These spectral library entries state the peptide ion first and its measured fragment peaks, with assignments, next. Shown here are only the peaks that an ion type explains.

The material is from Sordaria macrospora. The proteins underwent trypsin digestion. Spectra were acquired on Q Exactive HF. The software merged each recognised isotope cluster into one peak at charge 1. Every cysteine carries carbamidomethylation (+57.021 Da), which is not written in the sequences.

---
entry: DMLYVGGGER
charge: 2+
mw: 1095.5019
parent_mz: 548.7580
mz_values: [84.045, 86.097, 102.056, 104.053, 112.088, 136.076, 158.093, 175.119, 187.071, 219.080, 229.064, 235.145, 247.075, 249.160, 263.139, 277.155, 301.116, 332.162, 344.157, 360.158, 401.176, 418.206, 458.196, 475.227, 523.224, 557.266, 574.295, 737.359, 850.442]
intensity_values: [15, 421, 29, 39, 12, 180, 16, 180, 27, 804, 17, 59, 1000, 168, 26, 84, 17, 18, 14, 415, 12, 70, 57, 794, 27, 32, 840, 920, 324]
assignment: ["imm E-H2O", "imm L/I", "imm E", "imm M", "imm R-NH3", "imm Y", "y1-NH3", "y1", "int(GE)", "a2", "b2-H2O", "int(YV-CO)", "b2", "int(LY-CO)", "int(YV)", "int(LY)", "int(GGGE)", "a3", "y3-NH3", "b3", "y4-NH3", "y4", "y5-NH3", "y5", "b4", "y6-NH3", "y6", "y7", "y8"]
Match probability: 99%